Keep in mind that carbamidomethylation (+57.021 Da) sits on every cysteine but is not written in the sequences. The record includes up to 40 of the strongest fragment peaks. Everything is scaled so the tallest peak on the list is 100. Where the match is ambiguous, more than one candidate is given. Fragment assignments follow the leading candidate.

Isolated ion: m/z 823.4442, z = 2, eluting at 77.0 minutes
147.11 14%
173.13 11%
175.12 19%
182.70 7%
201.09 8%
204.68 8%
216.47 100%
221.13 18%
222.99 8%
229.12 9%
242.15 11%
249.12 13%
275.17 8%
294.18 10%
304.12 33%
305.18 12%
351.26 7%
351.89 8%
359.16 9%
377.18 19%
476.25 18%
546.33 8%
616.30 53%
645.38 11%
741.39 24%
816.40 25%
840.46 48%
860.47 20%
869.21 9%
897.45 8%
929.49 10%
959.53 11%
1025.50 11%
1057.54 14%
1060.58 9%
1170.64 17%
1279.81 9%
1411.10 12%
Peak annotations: 147.11 y1, 221.13 a2, 249.12 b2, 275.17 y2, 377.18 b3, 476.25 b4, 616.30 y5, 816.40 y7, 929.49 y8, 1057.54 y9, 1170.64 y10
Call: TFQVIQLSLPEDQK 99%
Chemical formula: C74H120N18O24
Calculated monoisotopic mass: 1644.8723 Da
Precursor mass error: +0.9 ppm
Share of listed intensity explained: 33%
Bond coverage: 9 of 13
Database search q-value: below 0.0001
Protein match: Follistatin-related protein 5 (FSTL5, G3N1L7)
Organism: Bos taurus
Precursor neutral mass: 1644.874 Da

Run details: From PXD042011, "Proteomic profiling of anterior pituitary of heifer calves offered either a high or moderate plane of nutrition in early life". Sample origin: Bos taurus. Protease used: trypsin. How were the spectra acquired? On Q Exactive HF, using HCD.